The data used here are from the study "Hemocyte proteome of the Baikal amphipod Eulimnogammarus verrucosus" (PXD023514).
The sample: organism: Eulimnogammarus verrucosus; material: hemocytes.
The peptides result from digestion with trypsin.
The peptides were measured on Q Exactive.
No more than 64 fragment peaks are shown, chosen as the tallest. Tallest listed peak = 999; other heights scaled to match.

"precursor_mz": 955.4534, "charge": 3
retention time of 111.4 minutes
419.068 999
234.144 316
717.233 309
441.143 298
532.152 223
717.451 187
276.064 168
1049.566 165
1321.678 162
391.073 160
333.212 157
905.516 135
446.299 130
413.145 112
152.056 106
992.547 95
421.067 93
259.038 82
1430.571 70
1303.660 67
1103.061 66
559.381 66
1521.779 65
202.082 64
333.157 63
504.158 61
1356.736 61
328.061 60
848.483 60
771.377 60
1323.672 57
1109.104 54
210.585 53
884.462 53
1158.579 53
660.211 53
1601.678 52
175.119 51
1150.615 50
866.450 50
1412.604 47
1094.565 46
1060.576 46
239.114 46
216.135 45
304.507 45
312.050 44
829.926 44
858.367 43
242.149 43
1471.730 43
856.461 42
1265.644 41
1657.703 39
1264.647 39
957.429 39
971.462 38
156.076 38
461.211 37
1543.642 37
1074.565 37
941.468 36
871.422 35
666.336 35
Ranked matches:
- C[Pyro-carbamidomethyl]DC[Carbamidomethyl]LQGFQLTHSLGGGTGSGMGTLLVSK (tentative)
- C[Pyro-carbamidomethyl]DC[Carbamidomethyl]LQGFQLTHSLGGGTGSGMGTLIVSK (doubtful)
The sequence fits with Ile and with Leu.
Interpreted peaks for the leading candidate: [(202.082, "internal GSG"), (216.135, "y2-18"), (234.144, "y2"), (239.114, "internal TH"), (242.149, "internal LQ"), (259.038, "b2"), (276.064, "internal DC[Carbamidomethyl]"), (333.157, "internal QGF"), (333.212, "y3"), (391.073, "a3"), (419.068, "b3"), (446.299, "y4"), (461.211, "internal QGFQ"), (504.158, "a4"), (532.152, "b4"), (559.381, "y5"), (660.211, "b5"), (717.233, "b6"), (717.451, "y7"), (829.926, "y18^2"), (848.483, "y8"), (905.516, "y9"), (992.547, "y10"), (1049.566, "y11"), (1074.565, "y22^2"), (1094.565, "y23-17^2"), (1103.061, "y23^2"), (1150.615, "y12"), (1158.579, "y24-17^2"), (1264.647, "y14"), (1265.644, "y14 13C"), (1303.660, "y26^2"), (1321.678, "y15"), (1430.571, "b12"), (1521.779, "y17"), (1543.642, "b13"), (1657.703, "b15")]